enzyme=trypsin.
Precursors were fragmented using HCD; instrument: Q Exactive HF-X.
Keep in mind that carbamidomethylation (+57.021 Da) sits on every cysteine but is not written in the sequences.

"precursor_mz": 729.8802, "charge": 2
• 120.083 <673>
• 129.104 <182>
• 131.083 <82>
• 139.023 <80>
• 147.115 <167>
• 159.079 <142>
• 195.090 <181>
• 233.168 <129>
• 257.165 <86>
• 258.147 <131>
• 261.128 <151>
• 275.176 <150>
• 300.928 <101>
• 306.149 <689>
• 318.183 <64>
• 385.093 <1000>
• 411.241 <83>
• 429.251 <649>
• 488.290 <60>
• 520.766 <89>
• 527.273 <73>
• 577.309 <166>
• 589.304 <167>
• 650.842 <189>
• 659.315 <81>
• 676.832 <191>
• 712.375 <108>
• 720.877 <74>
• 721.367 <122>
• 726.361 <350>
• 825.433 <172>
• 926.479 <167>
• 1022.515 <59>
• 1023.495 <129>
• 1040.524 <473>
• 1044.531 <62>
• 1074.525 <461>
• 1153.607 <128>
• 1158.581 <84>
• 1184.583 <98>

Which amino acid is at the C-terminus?
K, lysine.

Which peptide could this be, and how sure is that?
1. SAFINTVHNAEQK, 0.99

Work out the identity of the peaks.
120.083 (F immonium); 129.104 (y1-H2O); 131.083 (a2); 147.115 (y1); 159.079 (b2); 257.165 (y2-H2O); 258.147 (y2-NH3); 275.176 (y2); 306.149 (b3); 520.766 (y9²⁺); 577.309 (y10²⁺); 589.304 (y5); 650.842 (y11²⁺); 720.877 (p-H2O²⁺); 721.367 (p-NH3²⁺); 726.361 (y6); 825.433 (y7); 926.479 (y8); 1022.515 (y9-H2O); 1023.495 (y9-NH3); 1040.524 (y9); 1153.607 (y10); 1184.583 (b11)

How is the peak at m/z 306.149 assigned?
The peak at m/z 306.149 belongs to b3, i.e. the first 3 residues (SAF), charge 1+.

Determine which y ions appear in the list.
y1, y2, y5, y6, y7, y8, y9, y10 and y11.

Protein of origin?
tRNA N6-adenosine threonylcarbamoyltransferase (tsaD, A0A7Z8D0S6, Carnobacterium divergens), residues 219 to 231; number of other genes with the same peptide: 1.

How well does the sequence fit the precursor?
The computed m/z is 729.8704; the error is therefore +13.4 ppm.